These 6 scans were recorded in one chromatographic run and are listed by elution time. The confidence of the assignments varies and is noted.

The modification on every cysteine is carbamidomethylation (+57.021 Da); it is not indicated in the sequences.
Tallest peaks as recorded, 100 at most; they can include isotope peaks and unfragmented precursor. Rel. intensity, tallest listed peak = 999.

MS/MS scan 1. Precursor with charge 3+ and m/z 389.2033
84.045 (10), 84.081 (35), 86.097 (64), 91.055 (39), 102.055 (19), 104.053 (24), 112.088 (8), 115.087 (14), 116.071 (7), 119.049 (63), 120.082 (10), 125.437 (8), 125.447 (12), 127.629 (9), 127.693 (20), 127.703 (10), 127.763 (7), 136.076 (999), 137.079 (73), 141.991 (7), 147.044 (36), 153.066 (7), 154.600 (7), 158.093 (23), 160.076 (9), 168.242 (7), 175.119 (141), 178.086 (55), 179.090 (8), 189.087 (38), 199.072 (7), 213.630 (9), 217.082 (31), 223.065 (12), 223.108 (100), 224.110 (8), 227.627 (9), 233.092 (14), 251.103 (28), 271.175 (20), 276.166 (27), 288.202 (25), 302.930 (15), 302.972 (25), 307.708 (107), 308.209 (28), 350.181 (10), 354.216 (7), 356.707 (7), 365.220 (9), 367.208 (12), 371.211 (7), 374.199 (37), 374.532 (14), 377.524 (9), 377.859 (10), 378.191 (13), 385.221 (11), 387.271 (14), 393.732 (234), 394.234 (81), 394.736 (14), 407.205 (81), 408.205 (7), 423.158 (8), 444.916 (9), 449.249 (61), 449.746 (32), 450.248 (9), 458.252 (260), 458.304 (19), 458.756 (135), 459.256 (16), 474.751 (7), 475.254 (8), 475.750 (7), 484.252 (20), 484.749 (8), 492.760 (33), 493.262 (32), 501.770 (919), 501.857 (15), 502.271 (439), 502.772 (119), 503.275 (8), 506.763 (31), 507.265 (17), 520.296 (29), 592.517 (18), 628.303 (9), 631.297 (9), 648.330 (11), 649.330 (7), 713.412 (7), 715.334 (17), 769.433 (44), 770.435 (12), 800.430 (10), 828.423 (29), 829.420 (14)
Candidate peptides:
1. YSEGDRAVLR: near certain, 99%
Mods: none | Calculated monoisotopic mass: 1164.5887 Da | Backbone bonds with an ion: 9 of 9 | Taxon: Homo sapiens
Marked peaks: y1 +R at 175.119, y2 +L at 288.202, y3 +V at 387.271, y4 +A at 458.304, y5(2+) +R at 307.708, y6(2+) +D at 365.220, y7(2+) +G at 393.732, y8(2+) +E at 458.252, y9(2+) +S at 501.770, b2 +YS at 251.103, y1-NH3 at 158.093, y2-NH3 at 271.175, y6-NH3(2+) at 356.707, y7-NH3 at 769.433, y7-NH3(2+) at 385.221, y8-H2O(2+) at 449.249, y9-H2O(2+) at 492.760, b2-H2O at 233.092, a2 at 223.108, int SE-CO at 189.087, int SE-H2O at 199.072, int SE at 217.082, immonium E-H2O at 84.045, immonium L/I at 86.097, immonium E at 102.055, immonium R-NH3 at 112.088, immonium Y at 136.076, immonium Y 13C at 137.079, a2 13C at 224.110, y5(2+) 13C at 308.209, y7(2+) 13C at 394.234, y7(2+) 13C2 at 394.736, y8-H2O(2+) 13C at 449.746, y8-H2O(2+) 13C2 at 450.248, y8(2+) 13C at 458.756, y8(2+) 13C2 at 459.256, y9-H2O(2+) 13C at 493.262, y9(2+) 13C at 502.271, y9(2+) 13C2 at 502.772, y9(2+) 13C3 at 503.275, y7-NH3 13C at 770.435

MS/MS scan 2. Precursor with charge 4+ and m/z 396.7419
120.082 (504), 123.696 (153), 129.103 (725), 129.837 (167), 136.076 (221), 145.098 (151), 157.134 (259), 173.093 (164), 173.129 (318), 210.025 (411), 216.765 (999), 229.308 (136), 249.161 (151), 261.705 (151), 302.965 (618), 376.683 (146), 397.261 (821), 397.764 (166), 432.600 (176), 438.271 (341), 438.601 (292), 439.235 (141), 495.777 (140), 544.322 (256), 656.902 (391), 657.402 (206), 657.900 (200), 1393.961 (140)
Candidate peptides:
1. ATVPKTEIREKLAK: toss-up, 60%
2. something unlisted: toss-up, 40%
Marked peaks: y11(2+) at 656.902, y11(3+) at 438.271, b2 +AT at 173.093, b5(2+) +VPK at 249.161, y1-H2O at 129.103, a2 at 145.098, y11(2+) 13C at 657.402, y11(2+) 13C2 at 657.900

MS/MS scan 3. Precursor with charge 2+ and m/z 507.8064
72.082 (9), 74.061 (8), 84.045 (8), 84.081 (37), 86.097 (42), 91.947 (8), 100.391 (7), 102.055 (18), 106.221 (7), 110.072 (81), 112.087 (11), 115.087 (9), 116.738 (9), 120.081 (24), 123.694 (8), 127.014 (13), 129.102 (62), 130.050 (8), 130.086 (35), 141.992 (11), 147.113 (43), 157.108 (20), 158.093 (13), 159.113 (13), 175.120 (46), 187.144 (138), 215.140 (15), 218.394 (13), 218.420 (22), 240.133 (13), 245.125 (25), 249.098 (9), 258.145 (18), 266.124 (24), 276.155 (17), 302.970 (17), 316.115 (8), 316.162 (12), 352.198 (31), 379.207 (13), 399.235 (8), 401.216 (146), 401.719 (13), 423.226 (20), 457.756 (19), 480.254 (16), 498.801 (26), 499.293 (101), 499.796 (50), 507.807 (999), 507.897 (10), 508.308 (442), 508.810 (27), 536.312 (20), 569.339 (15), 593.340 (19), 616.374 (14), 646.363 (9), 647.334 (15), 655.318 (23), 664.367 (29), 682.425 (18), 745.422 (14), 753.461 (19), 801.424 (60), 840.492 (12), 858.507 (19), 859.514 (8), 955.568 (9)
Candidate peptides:
1. RLEAVLASR: near certain, 99%
Mods: none | Calculated monoisotopic mass: 1013.5982 Da | Backbone bonds with an ion: 7 of 8 | Taxon: Homo sapiens
Marked peaks: y1 +R at 175.120, y6 at 616.374, y7 +E at 745.422, y8 +L at 858.507, b3 +RLE at 399.235, b5 +AV at 569.339, b6 +L at 682.425, b7 +A at 753.461, b8 +S at 840.492, y1-H2O at 157.108, y1-NH3 at 158.093, y2-NH3 at 245.125, y3-NH3 at 316.162, parent-H2O(2+) at 498.801, parent-NH3(2+) at 499.293, parent(2+) at 507.807, immonium V at 72.082, immonium E-H2O at 84.045, immonium L/I at 86.097, immonium E at 102.055, immonium R-NH3 at 112.087, parent-NH3(2+) 13C at 499.796, parent(2+) 13C at 508.308, parent(2+) 13C2 at 508.810, y8 13C at 859.514
Another precursor seems to contribute: TLHQIFEK (2+), giving y1 at 147.113, b2 at 215.140, y2 at 276.155, b3 at 352.198, y3 at 423.226, b4 at 480.254, y4 at 536.312, b5 at 593.340, y5 at 664.367, y6 at 801.424

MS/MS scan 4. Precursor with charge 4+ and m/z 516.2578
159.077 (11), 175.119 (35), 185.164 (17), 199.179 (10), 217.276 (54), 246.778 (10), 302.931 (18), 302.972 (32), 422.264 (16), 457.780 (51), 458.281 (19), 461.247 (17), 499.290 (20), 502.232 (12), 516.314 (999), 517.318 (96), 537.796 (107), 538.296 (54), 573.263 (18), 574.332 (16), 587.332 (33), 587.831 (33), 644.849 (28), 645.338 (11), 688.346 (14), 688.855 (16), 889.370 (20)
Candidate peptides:
1. KGDSNANSDVCAAALRGLSR: very likely, 90%
Mods: only the fixed ones | Calculated monoisotopic mass: 2061.0021 Da | Backbone bonds with an ion: 8 of 19 | Taxon: Homo sapiens
Marked peaks: y1 +R at 175.119, y8(2+) at 422.264, y9(2+) +A at 457.780, y10(2+) +C at 537.796, y11(2+) +V at 587.332, y12(2+) +D at 644.849, b5 at 502.232, b6 +A at 573.263, b9 +NSD at 889.370, y9(2+) 13C at 458.281, y10(2+) 13C at 538.296, y11(2+) 13C at 587.831

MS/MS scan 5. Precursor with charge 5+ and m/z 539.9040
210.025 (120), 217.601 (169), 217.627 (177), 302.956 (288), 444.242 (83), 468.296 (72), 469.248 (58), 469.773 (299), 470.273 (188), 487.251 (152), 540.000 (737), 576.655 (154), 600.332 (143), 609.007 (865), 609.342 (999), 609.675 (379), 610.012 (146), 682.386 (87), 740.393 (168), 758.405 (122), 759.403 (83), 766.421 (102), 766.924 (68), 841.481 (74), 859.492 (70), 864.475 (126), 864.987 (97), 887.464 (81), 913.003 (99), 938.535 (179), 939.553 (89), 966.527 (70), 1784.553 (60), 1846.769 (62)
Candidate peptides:
1. KADTALASIPPVAEGKAHPPTQILNR: very likely, 90%
Mods: none | Calculated monoisotopic mass: 2694.4817 Da | Backbone bonds with an ion: 8 of 25 | Taxon: Homo sapiens
Marked peaks: y7 at 841.481, y8 +P at 938.535, y8(2+) at 469.773, y14(2+) at 766.421, y16(2+) +PV at 864.475, y16(3+) at 576.655, y17(2+) +P at 913.003, y17(3+) at 609.007, b5 at 487.251, b6 +L at 600.332, b8 +AS at 758.405, b5-H2O at 469.248, b8-H2O at 740.393, y8(2+) 13C at 470.273, y17(3+) 13C at 609.342, y17(3+) 13C2 at 609.675, y17(3+) 13C3 at 610.012, b8 13C at 759.403, y14(2+) 13C at 766.924

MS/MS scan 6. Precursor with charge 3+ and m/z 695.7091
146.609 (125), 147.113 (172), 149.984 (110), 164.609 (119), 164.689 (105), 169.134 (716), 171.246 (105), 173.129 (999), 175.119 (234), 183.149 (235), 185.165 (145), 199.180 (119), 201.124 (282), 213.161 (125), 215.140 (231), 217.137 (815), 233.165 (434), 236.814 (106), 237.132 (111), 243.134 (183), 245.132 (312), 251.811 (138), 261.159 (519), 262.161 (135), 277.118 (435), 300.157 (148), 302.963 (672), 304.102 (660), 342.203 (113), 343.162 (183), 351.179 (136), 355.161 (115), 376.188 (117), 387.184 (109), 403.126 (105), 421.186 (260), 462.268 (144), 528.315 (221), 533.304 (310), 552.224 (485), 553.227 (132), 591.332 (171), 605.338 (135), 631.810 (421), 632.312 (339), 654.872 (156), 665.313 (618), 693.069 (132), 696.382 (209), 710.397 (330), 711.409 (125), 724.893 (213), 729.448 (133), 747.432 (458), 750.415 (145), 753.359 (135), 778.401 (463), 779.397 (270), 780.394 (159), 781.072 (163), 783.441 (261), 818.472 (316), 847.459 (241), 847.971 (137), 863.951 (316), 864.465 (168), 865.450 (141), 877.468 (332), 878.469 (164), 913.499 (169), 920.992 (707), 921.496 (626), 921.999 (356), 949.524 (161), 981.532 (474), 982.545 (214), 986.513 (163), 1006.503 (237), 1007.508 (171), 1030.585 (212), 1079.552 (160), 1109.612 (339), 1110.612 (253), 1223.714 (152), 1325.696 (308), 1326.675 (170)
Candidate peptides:
1. IMFEVQDLKYATLATVSR: near certain, 99%
Mods: none | Calculated monoisotopic mass: 2084.0976 Da | Backbone bonds with an ion: 9 of 17 | Taxon: Homo sapiens
Marked peaks: y1 +R at 175.119, y4 +TVS at 462.268, y5 +A at 533.304, y7 +TL at 747.432, y8 +A at 818.472, y9 +Y at 981.532, y15(2+) at 847.459, y16(2+) +F at 920.992, y17(2+) +M at 986.513, b2 +IM at 245.132, y13-NH3(2+) at 724.893, a2 at 217.137, int VQD at 343.162, int FEV at 376.188, y16(2+) 13C at 921.496, y16(2+) 13C2 at 921.999
Another precursor seems to contribute: FLVHNVKELEVLLMCNK (3+), giving y1 at 147.113, b2 at 261.159, y3 at 421.186, y4 at 552.224, y5 at 665.313, b6 at 710.397, y7 at 877.468, y8 at 1006.503

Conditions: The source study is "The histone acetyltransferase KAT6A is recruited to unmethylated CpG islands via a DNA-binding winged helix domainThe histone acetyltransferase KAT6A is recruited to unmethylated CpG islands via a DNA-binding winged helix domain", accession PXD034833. Taxon: Homo sapiens. Recorded for this sample: strain: HEK293; material: cells; extract: FLAG immunoprecipitation. Protein digestion was performed with trypsin. Acquisition: HCD on Q Exactive HF.